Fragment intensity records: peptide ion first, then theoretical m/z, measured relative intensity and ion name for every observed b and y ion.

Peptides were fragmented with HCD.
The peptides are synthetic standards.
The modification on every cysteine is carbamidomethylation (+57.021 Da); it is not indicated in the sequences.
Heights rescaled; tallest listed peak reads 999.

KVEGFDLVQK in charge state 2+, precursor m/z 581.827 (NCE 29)
#1 147.113 | 330 y1
#2 228.171 | 110 b2
#3 275.171 | 200 y2
#4 357.213 | 100 b3
#5 374.240 | 90 y3
#6 395.211 | 30 b7²⁺
#7 487.324 | 150 y4
#8 561.303 | 30 b5
#9 602.351 | 50 y5
#10 676.330 | 180 b6
#11 749.419 | 50 y6
#12 789.414 | 270 b7
#13 806.441 | 290 y7
#14 888.483 | 350 b8
#15 935.483 | 999 y8
#16 1016.541 | 180 b9
#17 1034.552 | 639 y9

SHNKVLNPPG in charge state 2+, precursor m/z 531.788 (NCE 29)
#1 173.092 | 230 y2
#2 225.098 | 160 b2
#3 270.145 | 999 y3
#4 384.188 | 30 y4
#5 397.219 | 20 b7²⁺
#6 445.746 | 210 b8²⁺
#7 467.236 | 20 b4
#8 488.272 | 30 y9²⁺
#9 494.272 | 50 b9²⁺
#10 566.305 | 30 b5
#11 679.389 | 110 b6
#12 793.432 | 400 b7
#13 838.478 | 50 y8
#14 890.484 | 60 b8

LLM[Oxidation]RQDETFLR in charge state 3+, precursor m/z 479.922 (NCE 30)
#1 175.119 | 110 y1
#2 227.175 | 130 b2
#3 288.203 | 60 y2
#4 387.202 | 40 b6²⁺
#5 435.271 | 130 y3
#6 530.312 | 30 b4
#7 532.778 | 110 y8²⁺
#8 536.319 | 200 y4
#9 575.782 | 30 b9²⁺
#10 606.296 | 999 y9²⁺
#11 632.324 | 20 b10²⁺
#12 662.838 | 759 y10²⁺
#13 665.362 | 130 y5
#14 780.389 | 70 y6

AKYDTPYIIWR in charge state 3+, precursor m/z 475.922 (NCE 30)
#1 175.119 | 190 y1
#2 200.139 | 40 b2
#3 237.645 | 60 y3²⁺
#4 290.142 | 20 b5²⁺
#5 294.187 | 20 y4²⁺
#6 338.669 | 100 b6²⁺
#7 361.198 | 440 y2
#8 363.203 | 20 b3
#9 424.245 | 60 y6²⁺
#10 474.282 | 999 y3
#11 478.230 | 40 b4
#12 579.277 | 210 b5
#13 587.366 | 769 y4
#14 676.330 | 100 b6
#15 750.430 | 260 y5
#16 839.393 | 200 b7
#17 847.482 | 50 y6
#18 952.477 | 40 b8

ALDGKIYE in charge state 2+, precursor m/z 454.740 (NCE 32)
#1 148.060 | 300 y1
#2 185.128 | 589 b2
#3 300.155 | 60 b3
#4 311.124 | 250 y2
#5 357.177 | 20 b4
#6 424.208 | 110 y3
#7 485.272 | 70 b5
#8 552.303 | 80 y4
#9 598.356 | 120 b6
#10 609.324 | 370 y5
#11 724.351 | 999 y6
#12 761.419 | 40 b7
#13 837.435 | 60 y7

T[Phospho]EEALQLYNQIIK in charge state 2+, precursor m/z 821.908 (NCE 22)
#1 147.113 | 360 y1
#2 260.197 | 230 y2
#3 311.064 | 80 b2
#4 373.281 | 140 y3
#5 440.106 | 210 b3
#6 501.340 | 120 y4
#7 511.144 | 170 b4
#8 602.358 | 40 y10²⁺
#9 615.382 | 400 y5
#10 624.228 | 190 b5
#11 666.880 | 120 y11²⁺
#12 752.286 | 90 b6
#13 778.446 | 849 y6
#14 865.370 | 100 b7
#15 891.530 | 799 y7
#16 1019.588 | 999 y8
#17 1028.434 | 40 b8
#18 1132.672 | 380 y9
#19 1203.710 | 460 y10
#20 1332.752 | 90 y11
#21 1461.795 | 40 y12
#22 1496.703 | 40 b12

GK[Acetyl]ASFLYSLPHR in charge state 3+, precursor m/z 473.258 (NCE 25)
#1 175.119 | 80 y1
#2 205.119 | 160 y3²⁺
#3 228.134 | 380 b2
#4 261.661 | 40 y4²⁺
#5 299.171 | 140 b3
#6 305.177 | 30 y5²⁺
#7 312.178 | 30 y2
#8 386.203 | 20 b4
#9 386.709 | 120 y6²⁺
#10 405.213 | 30 b7²⁺
#11 409.231 | 999 y3
#12 443.251 | 80 y7²⁺
#13 448.729 | 40 b8²⁺
#14 505.271 | 10 b9²⁺
#15 516.785 | 90 y8²⁺
#16 522.315 | 150 y4
#17 533.272 | 90 b5
#18 560.301 | 200 y9²⁺
#19 595.819 | 480 y10²⁺
#20 609.347 | 609 y5
#21 646.356 | 200 b6
#22 772.410 | 539 y6
#23 809.419 | 40 b7
#24 885.494 | 120 y7
#25 896.451 | 50 b8

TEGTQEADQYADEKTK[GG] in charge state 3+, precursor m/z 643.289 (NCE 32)
#1 231.098 | 360 b2
#2 261.156 | 190 y1
#3 288.119 | 110 b3
#4 362.203 | 410 y2
#5 389.167 | 60 b4
#6 403.206 | 40 y6²⁺
#7 490.298 | 330 y3
#8 517.225 | 150 b5
#9 619.341 | 470 y4
#10 646.268 | 170 b6
#11 717.305 | 180 b7
#12 734.368 | 909 y5
#13 805.405 | 999 y6
#14 832.332 | 250 b8
#15 960.391 | 290 b9
#16 968.468 | 460 y7
#17 1096.527 | 50 y8
#18 1123.454 | 40 b10
#19 1211.554 | 60 y9
#20 1282.591 | 70 y10

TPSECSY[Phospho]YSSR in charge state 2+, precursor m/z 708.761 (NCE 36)
#1 175.119 | 210 y1
#2 199.108 | 390 b2
#3 262.151 | 150 y2
#4 286.140 | 150 b3
#5 349.183 | 240 y3
#6 415.182 | 90 b4
#7 421.658 | 40 y6²⁺
#8 501.673 | 150 y7²⁺
#9 512.246 | 330 y4
#10 566.194 | 10 y8²⁺
#11 575.213 | 10 b5
#12 658.237 | 519 y10²⁺
#13 755.276 | 300 y5
#14 842.308 | 799 y6
#15 1002.339 | 719 y7
#16 1131.381 | 300 y8
#17 1218.413 | 999 y9
#18 1315.466 | 50 y10

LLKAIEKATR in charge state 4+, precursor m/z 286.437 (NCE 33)
#1 174.106 | 10 y3²⁺
#2 175.119 | 500 y1
#3 227.175 | 20 b2
#4 238.153 | 70 y4²⁺
#5 276.167 | 380 y2
#6 302.674 | 60 y5²⁺
#7 347.204 | 999 y3
#8 359.216 | 130 y6²⁺
#9 394.735 | 180 y7²⁺
#10 426.307 | 20 b4
#11 458.782 | 120 y8²⁺
#12 475.299 | 569 y4
#13 604.341 | 659 y5
#14 717.425 | 230 y6
#15 788.462 | 260 y7